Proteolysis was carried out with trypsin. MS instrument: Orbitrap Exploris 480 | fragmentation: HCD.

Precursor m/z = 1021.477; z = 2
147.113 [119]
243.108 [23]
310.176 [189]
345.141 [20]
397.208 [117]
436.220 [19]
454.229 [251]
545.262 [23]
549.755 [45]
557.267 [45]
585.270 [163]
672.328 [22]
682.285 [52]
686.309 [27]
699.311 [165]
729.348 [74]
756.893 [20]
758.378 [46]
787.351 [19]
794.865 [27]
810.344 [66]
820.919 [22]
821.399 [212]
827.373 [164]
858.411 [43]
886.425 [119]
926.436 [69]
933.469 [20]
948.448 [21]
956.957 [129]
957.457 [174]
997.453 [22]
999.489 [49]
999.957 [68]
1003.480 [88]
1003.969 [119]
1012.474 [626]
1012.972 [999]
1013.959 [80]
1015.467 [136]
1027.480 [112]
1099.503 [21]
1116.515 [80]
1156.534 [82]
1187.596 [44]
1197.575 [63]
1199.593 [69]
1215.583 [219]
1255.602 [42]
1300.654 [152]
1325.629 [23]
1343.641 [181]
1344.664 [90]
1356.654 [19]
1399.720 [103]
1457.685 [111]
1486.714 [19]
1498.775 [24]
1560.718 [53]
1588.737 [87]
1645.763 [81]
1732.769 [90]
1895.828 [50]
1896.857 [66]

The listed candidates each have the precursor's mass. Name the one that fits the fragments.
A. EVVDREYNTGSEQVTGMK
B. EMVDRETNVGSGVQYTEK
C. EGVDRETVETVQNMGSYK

(C)
The b and y ion matches total 4 for A, 3 for B and 29 for C.

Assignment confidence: 0.99
Fragment annotation:
1012.972: precursor-NH3++
1012.474: precursor-H2O++
454.229: y4
1215.583: b11
821.399: y14++
310.176: y2
1343.641: b12
957.457: y17++ M+1
699.311: y6
827.373: y7
585.270: y5
1015.467: b9
956.957: y17++
147.113: y1
886.425: b8
397.208: y3
1027.480: y9
1457.685: b13
1732.769: b16
1588.737: b14
1156.534: y10
1116.515: b10
729.348: b13++
926.436: y8
810.344: y7-NH3
1197.575: b11-H2O
682.285: y6-NH3
1895.828: b17
557.267: b5
549.755: b10-H2O++
1187.596: a11
1255.602: y11
686.309: b6
794.865: b14++
1325.629: b12-H2O
243.108: internal QN
997.453: b9-H2O
672.328: b12++
948.448: y17-NH3++
1356.654: y12
787.351: b7
436.220: y4-H2O